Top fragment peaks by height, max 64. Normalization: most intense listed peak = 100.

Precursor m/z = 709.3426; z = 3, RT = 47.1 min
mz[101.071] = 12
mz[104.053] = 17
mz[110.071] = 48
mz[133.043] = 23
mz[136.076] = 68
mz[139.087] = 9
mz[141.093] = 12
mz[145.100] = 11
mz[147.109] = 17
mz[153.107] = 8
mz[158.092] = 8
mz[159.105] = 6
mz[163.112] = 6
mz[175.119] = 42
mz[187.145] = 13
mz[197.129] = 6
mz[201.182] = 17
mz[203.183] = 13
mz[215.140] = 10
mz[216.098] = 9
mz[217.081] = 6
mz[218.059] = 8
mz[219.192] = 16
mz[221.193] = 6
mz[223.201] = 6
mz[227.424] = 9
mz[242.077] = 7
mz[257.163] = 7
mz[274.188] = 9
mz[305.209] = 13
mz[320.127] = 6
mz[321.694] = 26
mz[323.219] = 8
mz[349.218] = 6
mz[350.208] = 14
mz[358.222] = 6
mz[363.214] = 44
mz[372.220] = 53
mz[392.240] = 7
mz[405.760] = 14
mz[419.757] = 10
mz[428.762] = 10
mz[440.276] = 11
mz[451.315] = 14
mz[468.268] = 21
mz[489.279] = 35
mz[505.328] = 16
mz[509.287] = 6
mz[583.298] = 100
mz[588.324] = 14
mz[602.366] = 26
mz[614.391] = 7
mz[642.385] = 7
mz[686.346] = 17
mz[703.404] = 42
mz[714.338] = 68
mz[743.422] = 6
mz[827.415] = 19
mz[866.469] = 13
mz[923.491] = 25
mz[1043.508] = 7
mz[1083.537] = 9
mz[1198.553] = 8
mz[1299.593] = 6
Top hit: (itraq8)-YDMITDC(cam)GYTISQVR
Est. probability: 0.99
Mods: an iTRAQ 8-plex tag on the N-terminus and carbamidomethylation on C7
Explained intensity: 59%
Cleavages seen: 13 of 14
Order not shown by the fragments: S12-Q13
Peak annotations: b2+ (583.298), b3+ (714.338), Imm-Y (136.076), y1+ (175.119), y6+ (703.404), y4+ (489.279), y5+ (602.366), y8+ (923.491), Imm-C(cam) (133.043), b1+ (468.268), b4+ (827.415), Imm-M (104.053), a3+ (686.346), whole tag (305.209), y7+ (866.469), internal-IT-CO (187.145), Imm-Q (101.071), a1+ (440.276), internal-IT (215.140), y2+ (274.188), internal-SQ (216.098), y9+ (1083.537), y1-NH3+ (158.092), y10+ (1198.553), internal-C(cam)G (218.059), b6+ (1043.508), y2-NH3+ (257.163), internal-IT-H2O (197.129), y11+ (1299.593), internal-TD (217.081)

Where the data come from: Sample organism: Capra hircus. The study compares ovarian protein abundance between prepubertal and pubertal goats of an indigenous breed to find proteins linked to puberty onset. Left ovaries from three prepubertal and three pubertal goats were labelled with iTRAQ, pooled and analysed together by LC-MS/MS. enzyme=trypsin. MS instrument: Q Exactive HF.